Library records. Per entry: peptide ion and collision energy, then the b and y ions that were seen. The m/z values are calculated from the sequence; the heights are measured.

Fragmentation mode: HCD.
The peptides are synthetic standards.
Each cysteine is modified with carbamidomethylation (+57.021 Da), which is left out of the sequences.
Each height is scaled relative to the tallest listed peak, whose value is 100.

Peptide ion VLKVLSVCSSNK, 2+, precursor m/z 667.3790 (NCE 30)
147.113[10] (y1),213.160[12] (b2),261.156[5] (y2)
341.255[22] (b3),348.188[4] (y3),435.220[9] (y4)
440.323[45] (b4),553.407[13] (b5),561.303[93] (y10 2+)
595.250[19] (y5),617.845[19] (y11 2+),640.439[4] (b6)
694.319[12] (y6),739.508[2] (b7),781.351[63] (y7)
894.435[100] (y8),993.503[83] (y9),1121.598[31] (y10)

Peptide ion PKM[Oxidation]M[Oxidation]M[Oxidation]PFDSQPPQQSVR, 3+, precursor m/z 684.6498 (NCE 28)
175.119[2] (y1),226.155[3] (b2),357.698[5] (y6 2+)
361.219[3] (y3),406.225[100] (y7 2+),456.195[5] (b7 2+)
489.278[2] (y4),513.708[18] (b8 2+),520.226[2] (b4)
557.224[10] (b9 2+),617.337[2] (y5),621.254[25] (b10 2+)
667.261[8] (b5),669.780[3] (b11 2+),693.344[2] (y12 2+)
714.389[26] (y6),811.442[94] (y7),911.382[2] (b7)
939.501[2] (y8),1026.533[4] (y9),1141.560[4] (y10)
1241.500[9] (b10)

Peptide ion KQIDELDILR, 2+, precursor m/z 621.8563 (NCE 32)
175.119[10] (y1),257.161[9] (b2),370.245[10] (b3)
401.287[29] (y3),485.272[6] (b4),516.314[10] (y4)
629.398[16] (y5),758.441[30] (y6),842.425[9] (b7)
873.468[56] (y7),955.509[9] (b8),986.552[100] (y8)
1114.610[51] (y9)

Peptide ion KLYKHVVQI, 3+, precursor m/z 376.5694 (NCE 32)
132.102[100] (y1),242.186[15] (b2),335.705[13] (b5 2+)
385.240[53] (b6 2+),405.250[27] (b3),434.774[30] (b7 2+)
498.803[20] (b8 2+),500.303[18] (y8 2+),533.345[23] (b4)
670.404[23] (b5),723.451[3] (y6),769.472[35] (b6)